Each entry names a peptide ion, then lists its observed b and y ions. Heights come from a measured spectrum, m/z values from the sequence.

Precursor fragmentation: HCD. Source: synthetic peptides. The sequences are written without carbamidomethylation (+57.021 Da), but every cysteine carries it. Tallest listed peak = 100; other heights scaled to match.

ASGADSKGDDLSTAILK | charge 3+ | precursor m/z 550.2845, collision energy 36
147.113	66	y1
159.076	79	b2
216.098	24	b3
260.197	100	y2
287.135	4	b4
373.281	29	y3
402.162	3	b5
444.318	29	y4
509.228	1	b11++
545.366	30	y5
580.830	24	y11++
603.268	5	b13++
617.289	6	b7
624.346	37	y12++
632.398	66	y6
681.859	21	y13++
717.378	16	y14++
745.482	21	y7
745.888	42	y15++
789.404	22	y16++
860.509	16	y8
904.364	14	b10
975.536	13	y9
1017.448	1	b11
1032.557	89	y10
1160.652	10	y11
1205.528	7	b13
1247.684	5	y12

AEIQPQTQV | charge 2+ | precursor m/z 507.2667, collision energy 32
118.086	29	y1
201.087	100	b2
246.145	12	y2
314.171	33	b3
347.193	19	y3
442.230	21	b4
475.251	3	y4
539.282	3	b5
572.304	64	y5
667.341	7	b6
768.389	5	b7

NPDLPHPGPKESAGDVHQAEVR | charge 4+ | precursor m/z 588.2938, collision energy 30
175.119	13	y1
212.103	33	b2
274.187	38	y2
327.130	19	b3
361.184	4	y10+++
370.196	30	y6++
403.230	5	y3
419.730	86	y7++
440.214	13	b4
474.267	27	y4
505.754	9	y9++
508.258	6	y14+++
527.277	4	b10++
537.267	7	b5
541.273	10	y10++
559.617	80	y16+++
584.789	30	y11++
602.326	55	y5
605.303	23	y17+++
637.654	100	y18+++
649.310	12	y12++
674.326	6	b6
675.348	45	y19+++
713.691	41	y20+++
739.385	17	y6
746.042	11	y21+++
756.857	12	b15++
761.884	8	y14++
838.921	77	y16++
907.451	7	y17++

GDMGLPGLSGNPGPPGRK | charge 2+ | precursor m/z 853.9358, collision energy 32
147.113	10	y1
361.118	23	b4
474.202	12	b5
554.341	11	y5
611.362	4	y6
617.339	60	y13++
673.881	5	y14++
708.415	33	y7
741.360	3	b8
767.912	6	y16++
822.458	14	y8
879.480	11	y9
966.512	22	y10
1079.596	5	y11
1136.617	10	y12
1233.670	100	y13

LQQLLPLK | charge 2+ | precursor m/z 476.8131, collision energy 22
147.113	8	y1
242.150	100	b2
260.197	2	y2
356.242	3	y6++
357.250	57	y3
370.208	16	b3
420.271	22	y7++
470.334	19	y4
483.293	12	b4
583.418	20	y5
596.377	12	b5
711.476	96	y6
806.513	2	b7
839.535	6	y7

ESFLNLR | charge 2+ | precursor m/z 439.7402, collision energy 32
175.119	21	y1
217.082	4	b2
258.169	1	y4++
288.203	25	y2
331.703	2	y5++
364.150	1	b3
402.246	100	y3
515.330	82	y4
662.398	39	y5
749.430	12	y6